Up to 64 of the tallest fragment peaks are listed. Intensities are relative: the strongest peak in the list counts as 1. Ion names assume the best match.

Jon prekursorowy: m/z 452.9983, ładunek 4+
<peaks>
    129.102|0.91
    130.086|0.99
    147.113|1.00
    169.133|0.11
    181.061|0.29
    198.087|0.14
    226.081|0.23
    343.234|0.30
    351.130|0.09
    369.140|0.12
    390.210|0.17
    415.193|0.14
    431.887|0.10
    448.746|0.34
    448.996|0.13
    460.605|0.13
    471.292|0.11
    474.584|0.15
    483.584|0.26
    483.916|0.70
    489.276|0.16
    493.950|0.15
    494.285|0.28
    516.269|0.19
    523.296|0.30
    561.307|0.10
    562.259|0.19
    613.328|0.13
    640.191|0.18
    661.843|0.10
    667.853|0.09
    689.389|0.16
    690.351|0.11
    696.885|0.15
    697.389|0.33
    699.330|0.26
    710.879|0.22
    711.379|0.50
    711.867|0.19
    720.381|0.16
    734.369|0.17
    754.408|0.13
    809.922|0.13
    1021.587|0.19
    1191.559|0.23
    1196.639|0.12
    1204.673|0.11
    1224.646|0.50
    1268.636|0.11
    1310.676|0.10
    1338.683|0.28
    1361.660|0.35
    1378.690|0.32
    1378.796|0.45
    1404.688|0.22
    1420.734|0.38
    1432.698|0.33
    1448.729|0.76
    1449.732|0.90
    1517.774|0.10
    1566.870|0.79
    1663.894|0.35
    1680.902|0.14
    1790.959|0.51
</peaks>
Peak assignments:
| m/z | ion |
|---|---|
| 147.11 | y1 |
| 130.09 | y1-NH3 |
| 129.10 | y1-H2O |
| 1449.73 | b14-H2O iso1 |
| 1566.87 | y15 |
| 1448.73 | b14-H2O |
| 1378.80 | y13 |
| 1663.89 | y16-NH3 |
| 448.75 | parent-NH3^4 |
| 1378.69 | b13-NH3 |
| 343.23 | y3 |
| 1338.68 | b12 |
| 226.08 | b2-NH3 |
| 493.95 | y14^3 |
| 1680.90 | y16 |
| 449.00 | parent-NH3^4 iso1 |
| 471.29 | y5 |
Proposed sequence: QNSTNSRPRPSLGAPVK
Chance of being right: 90%
Formula: C75H129N27O25; Calculated mass: 1807.9653 Da; Share of listed intensity explained: 45%; Source protein: Mucin-7 protein (SMACR_00497, A0A8S9A2Q8); Position in protein: 349-365; Residues the ladder does not order: N5-L12, G13-A14, P15-V16

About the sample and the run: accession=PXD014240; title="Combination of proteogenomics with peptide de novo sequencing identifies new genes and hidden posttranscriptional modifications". This one is from Sordaria macrospora. Experimental condition: strain: R19027 (wild type); genotype: wild type; genome: PRJNA391581; material: mycelium; time: 7 days; medium: BMM liquid medium; method: trypsin digestion, pH 8. Enzyme: trypsin.